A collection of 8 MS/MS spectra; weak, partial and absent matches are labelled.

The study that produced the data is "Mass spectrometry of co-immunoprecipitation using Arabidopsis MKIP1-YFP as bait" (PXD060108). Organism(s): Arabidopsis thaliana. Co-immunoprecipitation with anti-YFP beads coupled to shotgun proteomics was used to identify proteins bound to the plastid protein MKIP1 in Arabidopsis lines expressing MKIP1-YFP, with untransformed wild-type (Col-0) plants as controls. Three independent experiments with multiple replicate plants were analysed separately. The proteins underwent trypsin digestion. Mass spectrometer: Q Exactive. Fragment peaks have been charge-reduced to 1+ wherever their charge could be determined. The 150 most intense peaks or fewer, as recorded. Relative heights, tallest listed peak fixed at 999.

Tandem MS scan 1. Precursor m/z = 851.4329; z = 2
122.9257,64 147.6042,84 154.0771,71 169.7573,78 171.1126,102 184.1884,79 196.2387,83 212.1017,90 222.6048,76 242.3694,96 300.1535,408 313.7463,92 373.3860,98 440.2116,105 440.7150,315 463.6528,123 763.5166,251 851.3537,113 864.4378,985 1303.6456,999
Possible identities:
1. GLEVPNLDPIYANMR, very likely
Formula: C75H120N20O23S
Precursor error: -2.6 ppm
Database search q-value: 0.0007
Fragment matches: y7 (864.4378), y11 (1303.6456), b2 (171.1126), b3 (300.1535), int(PN) (212.1017), int(EVPN) (440.2116)

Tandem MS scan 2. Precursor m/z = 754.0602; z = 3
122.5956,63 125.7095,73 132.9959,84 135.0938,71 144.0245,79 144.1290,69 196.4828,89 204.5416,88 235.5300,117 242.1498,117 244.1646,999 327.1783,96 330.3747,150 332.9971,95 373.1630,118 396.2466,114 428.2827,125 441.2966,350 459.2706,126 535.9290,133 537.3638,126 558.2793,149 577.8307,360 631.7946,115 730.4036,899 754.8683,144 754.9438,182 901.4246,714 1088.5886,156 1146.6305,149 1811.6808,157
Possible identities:
1. KPTSSVDADITGGSTLSSQALPK, very likely
Formula: C95H162N26O37
Precursor error: -0.3 ppm
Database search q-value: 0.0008
Fragment matches: y2 (244.1646), y4 (428.2827), y7 (730.4036), y11 (1088.5886), b9 (901.4246), b11²⁺ (558.2793)

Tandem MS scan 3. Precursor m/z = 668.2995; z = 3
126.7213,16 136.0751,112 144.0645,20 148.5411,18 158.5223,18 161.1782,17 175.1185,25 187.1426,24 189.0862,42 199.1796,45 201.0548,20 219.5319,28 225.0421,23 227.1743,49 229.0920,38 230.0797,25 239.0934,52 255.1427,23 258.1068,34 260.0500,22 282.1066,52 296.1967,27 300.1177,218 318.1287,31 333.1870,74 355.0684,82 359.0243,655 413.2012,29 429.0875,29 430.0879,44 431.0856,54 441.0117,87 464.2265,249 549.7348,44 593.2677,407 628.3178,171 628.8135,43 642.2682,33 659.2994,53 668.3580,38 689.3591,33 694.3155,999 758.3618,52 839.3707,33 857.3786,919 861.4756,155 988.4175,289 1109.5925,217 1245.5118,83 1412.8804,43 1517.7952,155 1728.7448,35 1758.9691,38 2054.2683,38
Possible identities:
1. DTTLNGGVEQMYTEMASR, near certain
Formula: C81H131N23O32S2
Precursor error: -0.3 ppm
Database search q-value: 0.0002
Fragment matches: y1 (175.1185), y3 (333.1870), y4 (464.2265), y5 (593.2677), y6 (694.3155), y7 (857.3786), y8 (988.4175), y10 (1245.5118), b3 (318.1287), b7 (659.2994), b8 (758.3618), y7-H2O (839.3707), y9-H2O²⁺ (549.7348), b3-H2O (300.1177), b4-H2O (413.2012), b7-NH3 (642.2682), a2 (189.0862), int(NGG) (229.0920), int(EQ) (258.1068), imm. Y (136.0751)

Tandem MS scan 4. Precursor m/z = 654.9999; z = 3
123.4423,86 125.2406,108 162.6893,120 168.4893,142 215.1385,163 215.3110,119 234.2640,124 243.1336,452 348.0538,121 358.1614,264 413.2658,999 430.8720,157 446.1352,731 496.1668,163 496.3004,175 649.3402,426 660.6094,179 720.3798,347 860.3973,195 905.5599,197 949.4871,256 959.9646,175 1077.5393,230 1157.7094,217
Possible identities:
1. IEDLSSQLQTQAAQQFR, very likely
Formula: C83H135N25O30
Precursor error: -1.4 ppm
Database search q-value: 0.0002
Fragment matches: y5 (649.3402), y6 (720.3798), y8 (949.4871), y9 (1077.5393), b2 (243.1336), b3 (358.1614), a2 (215.1385)

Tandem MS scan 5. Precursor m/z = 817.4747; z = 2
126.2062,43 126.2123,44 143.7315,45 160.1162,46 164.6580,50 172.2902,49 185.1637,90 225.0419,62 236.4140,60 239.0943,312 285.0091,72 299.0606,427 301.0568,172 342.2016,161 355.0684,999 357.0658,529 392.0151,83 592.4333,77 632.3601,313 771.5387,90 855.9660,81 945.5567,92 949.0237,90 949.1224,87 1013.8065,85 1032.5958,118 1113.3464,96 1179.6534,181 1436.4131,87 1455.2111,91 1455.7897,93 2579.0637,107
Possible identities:
1. VLELFSSLLPSITSK, very likely
Formula: C76H128N16O23
Precursor error: +0.6 ppm
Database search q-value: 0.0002
Fragment matches: y6 (632.3601), y9 (945.5567), y10 (1032.5958), y11 (1179.6534), b3 (342.2016), a2 (185.1637)

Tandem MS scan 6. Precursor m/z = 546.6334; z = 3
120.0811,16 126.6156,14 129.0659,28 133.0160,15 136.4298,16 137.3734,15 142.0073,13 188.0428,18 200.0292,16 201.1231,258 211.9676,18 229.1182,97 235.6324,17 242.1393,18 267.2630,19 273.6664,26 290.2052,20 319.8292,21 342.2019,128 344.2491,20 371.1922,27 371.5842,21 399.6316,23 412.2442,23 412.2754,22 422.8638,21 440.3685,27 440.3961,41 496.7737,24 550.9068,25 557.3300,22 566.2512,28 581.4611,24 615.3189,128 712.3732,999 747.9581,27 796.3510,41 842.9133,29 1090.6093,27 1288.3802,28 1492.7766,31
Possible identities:
1. DIILGAEITPPSQQR, very likely
Formula: C71H120N20O24
Precursor error: -0.0 ppm
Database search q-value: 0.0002
Fragment matches: y5 (615.3189), y6 (712.3732), b2 (229.1182), b3 (342.2019), a2 (201.1231), int(GA) (129.0659), int(LGAE) (371.1922)

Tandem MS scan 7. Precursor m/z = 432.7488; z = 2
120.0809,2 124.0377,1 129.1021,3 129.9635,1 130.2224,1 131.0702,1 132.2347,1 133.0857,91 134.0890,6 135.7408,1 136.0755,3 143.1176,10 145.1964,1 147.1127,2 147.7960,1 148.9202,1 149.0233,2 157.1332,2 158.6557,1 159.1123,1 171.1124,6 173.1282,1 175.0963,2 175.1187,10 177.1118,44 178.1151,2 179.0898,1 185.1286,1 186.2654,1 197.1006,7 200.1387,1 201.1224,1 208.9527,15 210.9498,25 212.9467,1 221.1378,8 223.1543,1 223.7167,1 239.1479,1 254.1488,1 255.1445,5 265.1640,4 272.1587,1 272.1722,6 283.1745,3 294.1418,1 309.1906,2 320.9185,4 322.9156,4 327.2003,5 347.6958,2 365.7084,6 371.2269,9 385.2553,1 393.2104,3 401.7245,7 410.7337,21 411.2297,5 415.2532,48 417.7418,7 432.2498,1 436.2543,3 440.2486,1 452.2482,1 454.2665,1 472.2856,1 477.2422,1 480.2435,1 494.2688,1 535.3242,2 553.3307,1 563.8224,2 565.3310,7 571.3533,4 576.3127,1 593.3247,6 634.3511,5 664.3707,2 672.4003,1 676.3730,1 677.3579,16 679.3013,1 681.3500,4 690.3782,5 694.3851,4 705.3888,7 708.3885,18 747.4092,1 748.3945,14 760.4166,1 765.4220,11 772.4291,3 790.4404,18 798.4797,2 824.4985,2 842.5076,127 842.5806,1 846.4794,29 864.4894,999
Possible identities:
1. KYTSLPR, toss-up
Fragment matches: y1 (175.1187), y2 (272.1722), y3 (385.2553), y4 (472.2856), b3 (393.2104), b4 (480.2435), b5 (593.3247), b6 (690.3782), y2-NH3 (255.1445), b5-NH3 (576.3127), a4 (452.2482), a5 (565.3310), precursor (864.4894), imm. Y (136.0755)

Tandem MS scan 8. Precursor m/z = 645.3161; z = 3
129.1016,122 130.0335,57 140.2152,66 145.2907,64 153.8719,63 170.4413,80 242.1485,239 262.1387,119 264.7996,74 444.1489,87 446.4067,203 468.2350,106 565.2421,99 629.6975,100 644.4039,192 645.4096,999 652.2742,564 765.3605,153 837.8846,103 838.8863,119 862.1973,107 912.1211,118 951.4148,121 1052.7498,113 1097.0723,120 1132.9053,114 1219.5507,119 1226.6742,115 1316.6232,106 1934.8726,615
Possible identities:
1. LQQLKDEQGELSSSDEK, very likely
Formula: C79H132N22O34
Precursor error: -0.6 ppm
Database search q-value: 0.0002
Protein: Regulator of nonsense transcripts 1 homolog (UPF1, Q9FJR0)
Species: Arabidopsis thaliana
Fragment matches: y5 (565.2421), y6 (652.2742), y7 (765.3605), y9 (951.4148), b2 (242.1485), y1-H2O (129.1016), y15-H2O²⁺ (837.8846)